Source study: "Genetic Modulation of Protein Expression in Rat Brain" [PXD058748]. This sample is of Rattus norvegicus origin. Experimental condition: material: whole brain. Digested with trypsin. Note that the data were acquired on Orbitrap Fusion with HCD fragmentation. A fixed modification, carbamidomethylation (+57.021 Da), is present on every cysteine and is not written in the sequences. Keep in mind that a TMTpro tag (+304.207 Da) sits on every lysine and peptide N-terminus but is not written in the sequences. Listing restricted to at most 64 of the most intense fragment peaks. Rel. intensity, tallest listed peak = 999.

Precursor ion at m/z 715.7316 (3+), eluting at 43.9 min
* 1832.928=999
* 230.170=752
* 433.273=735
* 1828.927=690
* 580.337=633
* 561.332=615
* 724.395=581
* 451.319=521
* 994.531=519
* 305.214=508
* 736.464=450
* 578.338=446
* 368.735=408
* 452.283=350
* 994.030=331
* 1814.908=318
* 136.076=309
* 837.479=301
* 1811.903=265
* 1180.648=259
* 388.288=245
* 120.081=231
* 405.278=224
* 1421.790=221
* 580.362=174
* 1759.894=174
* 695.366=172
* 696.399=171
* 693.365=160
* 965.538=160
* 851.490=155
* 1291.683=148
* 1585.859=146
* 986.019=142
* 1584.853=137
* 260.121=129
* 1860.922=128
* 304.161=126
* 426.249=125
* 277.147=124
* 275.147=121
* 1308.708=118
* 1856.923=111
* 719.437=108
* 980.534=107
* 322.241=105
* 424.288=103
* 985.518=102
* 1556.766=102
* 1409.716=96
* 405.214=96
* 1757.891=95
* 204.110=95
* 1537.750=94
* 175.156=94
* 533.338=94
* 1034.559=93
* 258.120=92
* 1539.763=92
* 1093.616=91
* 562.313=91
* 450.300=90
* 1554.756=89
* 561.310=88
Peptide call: QQYLQSIEDREK
Confidence: near certain, 99%
PTMs: only the fixed ones
Chemical formula: C81[13C]14H155N21[15N]4O30
Theoretical neutral mass: 2144.1723 Da
Precursor error: +0.3 ppm
Share of listed intensity explained: 46%
Backbone bonds with an ion: 11 of 11
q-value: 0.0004
Measured neutral mass: 2144.173 Da
Order taken from the database: none
Annotation: 136.076 = imm Y, 305.214 = intact tag, 368.735 = y3^2, 405.214 = int(QYL), 405.278 = a1, 426.249 = y4^2, 433.273 = b1, 451.319 = y1, 533.338 = a2, 561.332 = b2, 580.362 = y2, 696.399 = a3, 719.437 = y3-NH3, 724.395 = b3, 736.464 = y3, 837.479 = b4, 851.490 = y4, 965.538 = b5, 980.534 = y5, 1034.559 = b6-H2O, 1093.616 = y6, 1180.648 = y7, 1291.683 = y8-NH3, 1308.708 = y8, 1409.716 = b9, 1421.790 = y9, 1584.853 = y10, 1585.859 = y10 M+1